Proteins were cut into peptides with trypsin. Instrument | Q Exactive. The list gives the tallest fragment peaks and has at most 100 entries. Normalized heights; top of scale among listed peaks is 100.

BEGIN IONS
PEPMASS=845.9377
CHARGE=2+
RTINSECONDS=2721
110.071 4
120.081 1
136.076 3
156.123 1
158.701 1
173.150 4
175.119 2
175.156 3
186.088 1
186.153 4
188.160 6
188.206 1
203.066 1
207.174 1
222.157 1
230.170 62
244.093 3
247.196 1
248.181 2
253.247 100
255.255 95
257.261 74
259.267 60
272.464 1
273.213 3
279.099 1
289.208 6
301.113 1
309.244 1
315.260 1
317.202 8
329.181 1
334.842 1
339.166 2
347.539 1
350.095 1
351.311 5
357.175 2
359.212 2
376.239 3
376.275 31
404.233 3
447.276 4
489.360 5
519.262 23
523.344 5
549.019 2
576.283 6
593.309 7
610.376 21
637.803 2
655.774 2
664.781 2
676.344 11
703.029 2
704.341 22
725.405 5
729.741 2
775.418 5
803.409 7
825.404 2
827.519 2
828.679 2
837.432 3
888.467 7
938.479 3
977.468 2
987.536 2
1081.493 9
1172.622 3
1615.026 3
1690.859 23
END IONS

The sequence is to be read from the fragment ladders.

A neutral mass of 1689.861 Da follows from the precursor at m/z 845.9377 with charge 2+.

The y series is read from the C-terminus and starts from water plus a proton (19.018):
y1 376.275: +357.257 = K(+229.16)
y2 523.344: +147.069 = F
y3 610.376: +87.032 = S
y4 725.405: +115.029 = D
y5 888.467: +163.062 = Y
y6 987.536: +99.069 = V
y8 1172.622: +185.086 = a gap that could be A + N, or G + Q
Going from the last y ion to the whole peptide (MH+): 518.25 = a gap that could be C + W, after taking off the terminal +229.16

Series: b; read from: N-terminus; start: a proton (1.007):
b1 317.202: +316.195 = S with the terminal +229.16
b2 404.233: +87.031 = S
b3 519.262: +115.029 = D
b4 576.283: +57.021 = G
b5 704.341: +128.058 = Q
b6 803.409: +99.068 = V
b8 1081.493: +278.084 = a gap that could be D + Y, or M + M(+15.99)
End of the b ladder to MH+ - H2O: 591.36 = an unread stretch

Peptide matched to the spectrum: (+229.16)-SSDGQVYDSFK(+229.16), computed mass 1689.862 Da.

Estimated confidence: high, 99%
Matched peaks:
120.081	immonium F
136.076	immonium Y
230.170	whole tag
289.208	a1
301.113	internal DGQ
317.202	b1
376.239	a2
376.275	y1
404.233	b2
519.262	b3
523.344	y2
576.283	b4
610.376	y3
676.344	a5
704.341	b5
725.405	y4
775.418	a6
803.409	b6
837.432	precursor-NH3(2+)
888.467	y5
987.536	y6
1081.493	b8
1172.622	y8
1690.859	precursor